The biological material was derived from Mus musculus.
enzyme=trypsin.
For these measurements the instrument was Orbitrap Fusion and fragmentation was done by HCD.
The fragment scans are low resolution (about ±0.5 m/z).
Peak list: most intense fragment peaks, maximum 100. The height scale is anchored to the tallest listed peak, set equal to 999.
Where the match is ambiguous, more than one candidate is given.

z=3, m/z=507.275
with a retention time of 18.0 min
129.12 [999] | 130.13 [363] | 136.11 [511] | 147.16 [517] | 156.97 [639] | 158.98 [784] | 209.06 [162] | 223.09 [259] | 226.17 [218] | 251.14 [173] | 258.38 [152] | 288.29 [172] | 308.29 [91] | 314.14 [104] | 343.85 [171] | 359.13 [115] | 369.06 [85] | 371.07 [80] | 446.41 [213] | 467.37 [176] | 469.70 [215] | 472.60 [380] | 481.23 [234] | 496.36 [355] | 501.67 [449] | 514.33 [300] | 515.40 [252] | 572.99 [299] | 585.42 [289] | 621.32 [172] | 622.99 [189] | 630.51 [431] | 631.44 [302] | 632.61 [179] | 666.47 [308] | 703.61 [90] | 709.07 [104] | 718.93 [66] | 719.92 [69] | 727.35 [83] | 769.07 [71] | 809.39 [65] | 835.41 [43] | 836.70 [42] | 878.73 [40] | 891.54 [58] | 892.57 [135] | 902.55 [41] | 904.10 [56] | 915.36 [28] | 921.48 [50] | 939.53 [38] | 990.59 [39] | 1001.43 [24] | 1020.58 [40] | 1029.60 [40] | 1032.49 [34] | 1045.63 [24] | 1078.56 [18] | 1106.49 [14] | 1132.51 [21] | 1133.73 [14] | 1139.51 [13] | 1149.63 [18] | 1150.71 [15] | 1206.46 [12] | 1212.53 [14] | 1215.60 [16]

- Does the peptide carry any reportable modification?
  No, there is none to report.

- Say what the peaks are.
  147.16,y1 +K
359.13,y3 +VL
891.54,y7
446.41,y7++
1020.58,y8 +E
1149.63,y9 +E
703.61,y11++ +KQ
469.70,y11+++
371.07,b3 +NKQ
1032.49,b8
129.12,y1-H2O
727.35,y6-NH3
1132.51,y9-NH3
226.17,b2-NH3
630.51,y10-H2O++ or b10++
1150.71,y9 13C

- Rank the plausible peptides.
    NKQEEFQKEVLK 0.99

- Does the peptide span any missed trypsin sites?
  The chain stayed uncut after K2 and K8, which makes 2.

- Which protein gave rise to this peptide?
  Beclin 1-associated autophagy-related key regulator (Atg14, Q8CDJ3), residues 87 to 98.

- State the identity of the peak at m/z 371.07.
  The ion b3 gives the peak at m/z 371.07; it corresponds to the first 3 residues (NKQ), charge 1+.